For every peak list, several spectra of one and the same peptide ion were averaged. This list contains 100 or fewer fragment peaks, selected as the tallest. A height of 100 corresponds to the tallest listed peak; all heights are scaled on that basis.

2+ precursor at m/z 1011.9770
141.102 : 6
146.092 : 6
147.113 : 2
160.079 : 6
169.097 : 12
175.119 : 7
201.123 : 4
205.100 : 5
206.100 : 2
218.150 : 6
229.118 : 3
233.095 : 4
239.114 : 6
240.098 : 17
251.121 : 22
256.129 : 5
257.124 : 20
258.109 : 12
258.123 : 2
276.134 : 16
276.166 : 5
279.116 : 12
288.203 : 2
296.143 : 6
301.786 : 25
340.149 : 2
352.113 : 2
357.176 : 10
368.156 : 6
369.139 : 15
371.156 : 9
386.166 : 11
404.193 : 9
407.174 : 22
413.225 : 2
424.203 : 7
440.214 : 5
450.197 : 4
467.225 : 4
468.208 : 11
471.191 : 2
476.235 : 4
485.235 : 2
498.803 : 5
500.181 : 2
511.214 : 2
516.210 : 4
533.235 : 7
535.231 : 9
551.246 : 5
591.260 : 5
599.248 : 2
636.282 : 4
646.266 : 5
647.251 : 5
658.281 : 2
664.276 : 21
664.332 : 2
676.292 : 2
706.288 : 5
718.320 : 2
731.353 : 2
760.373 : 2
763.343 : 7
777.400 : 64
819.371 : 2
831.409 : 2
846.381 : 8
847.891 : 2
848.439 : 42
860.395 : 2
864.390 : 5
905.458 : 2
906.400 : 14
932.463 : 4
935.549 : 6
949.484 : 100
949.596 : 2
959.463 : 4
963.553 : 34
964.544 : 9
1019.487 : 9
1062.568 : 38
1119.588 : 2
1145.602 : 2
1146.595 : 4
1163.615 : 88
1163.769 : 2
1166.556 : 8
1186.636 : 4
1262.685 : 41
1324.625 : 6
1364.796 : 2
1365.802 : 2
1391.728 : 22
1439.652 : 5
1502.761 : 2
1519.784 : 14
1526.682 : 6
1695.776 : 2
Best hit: MFQQEVTIT(+79.97)APNGLHTR (moderate); MFQQEVT(+79.97)ITAPNGLHTR (very weak)
Positional isomers that this scan does not fully resolve.
Protein match: Phosphocarrier protein HPr (ptsH, P0AA04)
Assigned peaks (first sequence): 777.400 = y7-NH3 | 848.439 = y8-NH3 | 251.121 = a2 | 407.174 = b3 | 664.276 = b5 | 279.116 = b2 | 386.166 = QQE internal | 357.176 = QEV internal | 535.231 = b4 | 404.193 = FQQ internal | 846.381 = b7-H2O | 763.343 = b6 | 533.235 = FQQE internal | 175.119 = y1 | 368.156 = QQE-H2O internal | 646.266 = b5-H2O | 864.390 = b7 | 647.251 = b5-NH3 | 276.166 = y2 | 636.282 = a5 | 959.463 = b8-H2O | 485.235 = QQEV internal | 413.225 = y3

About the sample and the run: organism=Escherichia coli. Frag. method: HCD.